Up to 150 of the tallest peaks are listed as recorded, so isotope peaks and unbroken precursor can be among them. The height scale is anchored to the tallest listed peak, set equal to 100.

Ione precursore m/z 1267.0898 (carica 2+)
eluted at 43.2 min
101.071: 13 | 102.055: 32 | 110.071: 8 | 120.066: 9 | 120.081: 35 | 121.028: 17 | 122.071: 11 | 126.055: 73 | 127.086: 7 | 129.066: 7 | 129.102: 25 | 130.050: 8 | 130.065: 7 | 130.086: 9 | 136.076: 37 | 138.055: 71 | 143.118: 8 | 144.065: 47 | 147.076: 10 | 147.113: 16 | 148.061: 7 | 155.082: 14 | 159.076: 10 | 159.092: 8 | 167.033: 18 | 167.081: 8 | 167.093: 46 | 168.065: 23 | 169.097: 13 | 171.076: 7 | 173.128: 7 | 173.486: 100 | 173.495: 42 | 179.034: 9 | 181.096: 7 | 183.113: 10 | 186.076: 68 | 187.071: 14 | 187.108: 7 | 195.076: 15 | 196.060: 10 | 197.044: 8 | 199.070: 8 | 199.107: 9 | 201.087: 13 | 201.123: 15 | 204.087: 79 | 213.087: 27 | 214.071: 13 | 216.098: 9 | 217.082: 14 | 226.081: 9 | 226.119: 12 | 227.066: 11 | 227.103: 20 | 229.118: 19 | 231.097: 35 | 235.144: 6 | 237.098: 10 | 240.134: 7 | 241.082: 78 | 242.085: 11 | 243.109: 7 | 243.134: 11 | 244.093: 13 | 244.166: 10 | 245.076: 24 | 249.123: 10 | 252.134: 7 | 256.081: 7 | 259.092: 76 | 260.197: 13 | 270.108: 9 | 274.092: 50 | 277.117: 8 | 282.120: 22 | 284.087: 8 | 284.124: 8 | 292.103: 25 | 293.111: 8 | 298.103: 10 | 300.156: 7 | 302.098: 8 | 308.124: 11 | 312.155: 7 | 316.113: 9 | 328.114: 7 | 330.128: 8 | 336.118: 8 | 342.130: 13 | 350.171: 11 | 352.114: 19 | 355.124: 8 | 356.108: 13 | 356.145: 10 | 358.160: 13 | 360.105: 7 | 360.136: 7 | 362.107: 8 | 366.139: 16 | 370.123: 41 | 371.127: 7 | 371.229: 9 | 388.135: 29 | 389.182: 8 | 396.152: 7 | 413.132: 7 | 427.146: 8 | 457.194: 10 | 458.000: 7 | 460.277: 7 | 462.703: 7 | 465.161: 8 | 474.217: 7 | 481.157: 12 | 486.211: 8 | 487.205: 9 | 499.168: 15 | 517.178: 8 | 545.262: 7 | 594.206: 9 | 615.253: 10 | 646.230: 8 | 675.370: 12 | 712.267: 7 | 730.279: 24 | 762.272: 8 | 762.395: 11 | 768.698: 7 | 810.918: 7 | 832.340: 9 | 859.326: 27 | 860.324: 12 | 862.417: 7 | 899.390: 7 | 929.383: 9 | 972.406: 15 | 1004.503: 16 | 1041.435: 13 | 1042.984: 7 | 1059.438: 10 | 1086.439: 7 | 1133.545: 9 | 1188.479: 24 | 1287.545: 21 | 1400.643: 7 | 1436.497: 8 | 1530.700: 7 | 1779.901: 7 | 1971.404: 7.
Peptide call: H[Carbamidomethyl]SGFEDELSEVLENQSSQAELK - low / [Carbamidomethyl]-HSGFEDELSEVLENQSSQAELK - very low
These differ only in where the modification sits.
Measured neutral mass: 2532.165 Da
Identified fragments (first sequence):
mz,ion
147.113,y1
260.197,y2
460.277,y4
675.370,y6
762.395,y7
1004.503,y9
1133.545,y10
282.120,b2
486.211,b4
615.253,b5
730.279,b6
859.326,b7
972.406,b8
1059.438,b9
1188.479,b10
1287.545,b11
1400.643,b12
129.102,y1-18
130.086,y1-17
371.229,y3-18
712.267,b6-18
1041.435,b9-18
167.093,a1
101.071,imm(Q)
102.055,imm(E)
110.071,imm(H)
120.081,imm(F)
860.324,b7 isotope

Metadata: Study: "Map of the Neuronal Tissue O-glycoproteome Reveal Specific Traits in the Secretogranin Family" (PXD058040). The origin of the sample is Homo sapiens. Conditions of this sample: strain: SH-SY5Y; material: conditioned culture medium (secretome); genotype: wild type; medium: serum-free RPMI. Cleaved with trypsin. For these measurements the instrument was Orbitrap Fusion and fragmentation was done by HCD.